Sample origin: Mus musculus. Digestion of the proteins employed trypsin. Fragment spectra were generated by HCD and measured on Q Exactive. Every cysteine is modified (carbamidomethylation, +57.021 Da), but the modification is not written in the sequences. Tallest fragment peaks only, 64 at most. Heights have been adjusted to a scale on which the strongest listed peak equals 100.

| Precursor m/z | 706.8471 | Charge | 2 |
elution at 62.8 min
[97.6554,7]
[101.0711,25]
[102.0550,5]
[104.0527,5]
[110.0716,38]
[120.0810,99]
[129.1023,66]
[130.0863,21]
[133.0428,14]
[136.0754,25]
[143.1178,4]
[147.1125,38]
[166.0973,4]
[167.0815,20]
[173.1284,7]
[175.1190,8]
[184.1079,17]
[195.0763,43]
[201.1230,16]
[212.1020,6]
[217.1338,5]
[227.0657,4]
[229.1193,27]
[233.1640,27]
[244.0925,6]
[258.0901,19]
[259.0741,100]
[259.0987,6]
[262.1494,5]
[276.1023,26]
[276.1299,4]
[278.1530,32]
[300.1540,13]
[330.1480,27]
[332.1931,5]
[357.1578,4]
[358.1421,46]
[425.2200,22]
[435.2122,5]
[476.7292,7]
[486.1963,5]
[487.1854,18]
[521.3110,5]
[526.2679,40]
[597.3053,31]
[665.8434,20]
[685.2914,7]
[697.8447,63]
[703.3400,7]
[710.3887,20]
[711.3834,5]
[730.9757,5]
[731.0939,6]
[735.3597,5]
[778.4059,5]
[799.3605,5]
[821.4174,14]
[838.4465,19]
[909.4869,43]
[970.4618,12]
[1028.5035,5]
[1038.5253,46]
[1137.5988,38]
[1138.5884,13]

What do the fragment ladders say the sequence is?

Precursor m/z = 706.8471, charge = 2+, neutral mass = 1411.680 Da.

The y ions, taken from the C-terminus, build up from water plus a proton (19.018):
y1 147.1125: +128.0947 = K
y2 278.1530: +131.0405 = M
y3 425.2200: +147.0670 = F
y4 526.2679: +101.0479 = T
y5 597.3053: +71.0374 = A
y6 710.3887: +113.0834 = L/I
y7 838.4465: +128.0578 = Q
y8 909.4869: +71.0404 = A
y9 1038.5253: +129.0384 = E
y10 1137.5988: +99.0735 = V
Spacing between the final y ion and MH+: 275.09 = perhaps M(+15.99) + Q (order unknown)

These steps get as far as (275.09 Da)VEAQLATFMK, leaving the gaps open. L = Leu or Ile.

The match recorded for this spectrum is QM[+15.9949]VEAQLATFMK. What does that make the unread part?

275.09 = QM[+15.9949] (calculated 275.094)
Its calculated mass is 1411.684 Da, and the precursor gives 1411.680.

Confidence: 0.99
Matched peaks: b2-NH3 at 259.0741; imm F at 120.0810; y1-H2O at 129.1023; precursor-H2O(2+) at 697.8447; y9 at 1038.5253; b3-NH3 at 358.1421; y8 at 909.4869; y4 at 526.2679; y1 at 147.1125; y10 at 1137.5988; y2 at 278.1530; y5 at 597.3053; int VE at 229.1193; b2 at 276.1023; a1 at 101.0711; y3 at 425.2200; y1-NH3 at 130.0863; y6 at 710.3887; b2-H2O at 258.0901; y7 at 838.4465; b4-NH3 at 487.1854; int VE-CO at 201.1230; y7-NH3 at 821.4174; int VEA at 300.1540; b9-H2O at 970.4618; b6-H2O at 685.2914; b2-CH4SO at 212.1020; imm E at 102.0550; b7-NH3 at 799.3605; imm M at 104.0527; b4-H2O at 486.1963; b3-H2O at 357.1578